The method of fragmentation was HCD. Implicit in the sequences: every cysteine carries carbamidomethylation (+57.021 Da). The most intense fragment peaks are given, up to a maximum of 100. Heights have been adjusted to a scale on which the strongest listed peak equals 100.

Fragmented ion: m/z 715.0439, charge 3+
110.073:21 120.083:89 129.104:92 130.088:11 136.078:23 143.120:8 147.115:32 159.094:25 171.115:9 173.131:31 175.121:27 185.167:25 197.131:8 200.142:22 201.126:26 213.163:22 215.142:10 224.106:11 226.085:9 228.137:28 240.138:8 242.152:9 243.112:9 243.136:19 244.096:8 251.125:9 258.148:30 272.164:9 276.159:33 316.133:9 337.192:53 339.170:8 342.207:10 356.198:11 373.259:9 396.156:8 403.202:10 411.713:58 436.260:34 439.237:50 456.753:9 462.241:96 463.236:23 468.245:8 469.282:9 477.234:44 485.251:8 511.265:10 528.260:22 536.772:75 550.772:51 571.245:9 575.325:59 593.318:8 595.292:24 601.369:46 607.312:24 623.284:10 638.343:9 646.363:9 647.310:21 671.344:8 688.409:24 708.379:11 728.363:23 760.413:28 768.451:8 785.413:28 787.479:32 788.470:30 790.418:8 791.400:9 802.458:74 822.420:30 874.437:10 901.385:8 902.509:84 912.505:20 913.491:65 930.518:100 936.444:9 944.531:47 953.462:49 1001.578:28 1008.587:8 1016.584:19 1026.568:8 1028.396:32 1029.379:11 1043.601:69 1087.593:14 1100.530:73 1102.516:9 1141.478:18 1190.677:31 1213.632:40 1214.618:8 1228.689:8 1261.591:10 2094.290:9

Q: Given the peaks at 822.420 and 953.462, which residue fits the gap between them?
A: Difference 131.042, in line with methionine (M) (residue mass 131.040).

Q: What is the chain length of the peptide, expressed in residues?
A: Peptide length = 17 residues.

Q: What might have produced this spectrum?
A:
1. AKEEHLNMFIQNLLWEK: 99%

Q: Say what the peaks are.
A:
* 110.073 = Imm-H
* 120.083 = Imm-F
* 129.104 = y1-H2O
* 130.088 = y1-NH3
* 147.115 = y1
* 159.094 = Imm-W
* 200.142 = b2
* 228.137 = int. LN
* 242.152 = int. IQ
* 243.112 = int. QN
* 258.148 = y2-H2O
* 276.159 = y2
* 316.133 = int. WE
* 356.198 = int. IQN
* 396.156 = int. EEH
* 403.202 = b7-NH3^2+
* 411.713 = b7^2+
* 456.753 = y7-H2O^2+
* 462.241 = y3
* 469.282 = int. IQNL
* 477.234 = b8^2+
* 550.772 = b9^2+
* 575.325 = y4
* 595.292 = b5
* 607.312 = b10^2+
* 671.344 = b11^2+
* 688.409 = y5
* 708.379 = b6
* 728.363 = b12^2+
* 802.458 = y6
* 822.420 = b7
* 912.505 = y7-H2O
* 913.491 = y7-NH3
* 930.518 = y7
* 936.444 = b8-NH3
* 953.462 = b8
* 1026.568 = y8-NH3
* 1043.601 = y8
* 1100.530 = b9
* 1190.677 = y9
* 1213.632 = b10

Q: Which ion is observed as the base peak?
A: At m/z 930.518: y7, corresponding to the last 7 residues (QNLLWEK), charge 1+.

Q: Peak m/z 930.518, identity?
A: Identity of m/z 930.518: y7 - the last 7 residues (QNLLWEK), charge 1+.

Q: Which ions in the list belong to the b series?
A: b2, b5, b6, b7, b8, b9, b10, b11 and b12.